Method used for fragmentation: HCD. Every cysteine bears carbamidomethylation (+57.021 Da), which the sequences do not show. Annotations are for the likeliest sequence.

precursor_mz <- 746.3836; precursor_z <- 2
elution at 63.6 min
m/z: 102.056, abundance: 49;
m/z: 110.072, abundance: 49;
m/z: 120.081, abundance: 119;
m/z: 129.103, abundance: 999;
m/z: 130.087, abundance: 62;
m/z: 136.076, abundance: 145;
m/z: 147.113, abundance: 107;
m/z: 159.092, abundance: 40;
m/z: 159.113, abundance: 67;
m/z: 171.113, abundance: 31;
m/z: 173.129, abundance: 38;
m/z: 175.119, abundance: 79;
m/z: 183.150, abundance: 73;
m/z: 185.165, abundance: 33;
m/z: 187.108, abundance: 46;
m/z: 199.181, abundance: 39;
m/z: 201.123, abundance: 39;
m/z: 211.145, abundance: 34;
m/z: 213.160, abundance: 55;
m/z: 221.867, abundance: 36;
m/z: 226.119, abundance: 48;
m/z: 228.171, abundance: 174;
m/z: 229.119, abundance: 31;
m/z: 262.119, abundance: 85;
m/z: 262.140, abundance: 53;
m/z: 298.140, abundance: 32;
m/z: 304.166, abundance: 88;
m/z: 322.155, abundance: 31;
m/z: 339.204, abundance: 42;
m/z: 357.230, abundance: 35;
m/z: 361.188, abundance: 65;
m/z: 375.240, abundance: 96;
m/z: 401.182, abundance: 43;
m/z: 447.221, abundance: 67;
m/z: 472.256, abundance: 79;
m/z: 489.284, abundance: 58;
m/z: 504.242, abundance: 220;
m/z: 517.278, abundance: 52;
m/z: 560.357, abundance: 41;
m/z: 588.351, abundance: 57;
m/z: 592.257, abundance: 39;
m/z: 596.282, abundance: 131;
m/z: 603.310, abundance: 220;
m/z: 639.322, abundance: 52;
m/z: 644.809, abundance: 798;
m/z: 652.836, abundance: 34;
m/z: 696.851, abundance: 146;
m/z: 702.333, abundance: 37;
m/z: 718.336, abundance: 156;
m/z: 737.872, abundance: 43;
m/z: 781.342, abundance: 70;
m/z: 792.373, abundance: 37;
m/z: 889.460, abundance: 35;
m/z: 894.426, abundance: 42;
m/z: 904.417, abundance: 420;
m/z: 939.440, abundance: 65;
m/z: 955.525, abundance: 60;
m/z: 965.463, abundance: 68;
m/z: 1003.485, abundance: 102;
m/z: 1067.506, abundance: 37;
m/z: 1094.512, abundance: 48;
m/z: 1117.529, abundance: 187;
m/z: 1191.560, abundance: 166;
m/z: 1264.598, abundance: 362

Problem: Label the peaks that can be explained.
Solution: [(147.113, "y1 +K"), (262.140, "y2 +D"), (447.221, "y4 +GQ"), (504.242, "y5 +G"), (603.310, "y6 +V"), (718.336, "y7 +D"), (904.417, "y8 +W"), (1003.485, "y9 +V"), (1117.529, "y10 +N"), (1264.598, "y11 +F"), (696.851, "y12²⁺ +K"), (228.171, "b2 +VK"), (375.240, "b3 +F"), (489.284, "b4 +N"), (588.351, "b5 +V"), (889.460, "b7 +WD"), (129.103, "y1-H2O"), (130.087, "y1-NH3"), (211.145, "b2-NH3"), (357.230, "b3-H2O"), (472.256, "b4-NH3"), (560.357, "a5"), (737.872, "parent-NH3²⁺"), (262.119, "int. FN"), (361.188, "int. FNV"), (401.182, "int. VWD"), (120.081, "Imm-F"), (159.092, "Imm-W")]

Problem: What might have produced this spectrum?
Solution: VKFNVWDVGGQDK, 99%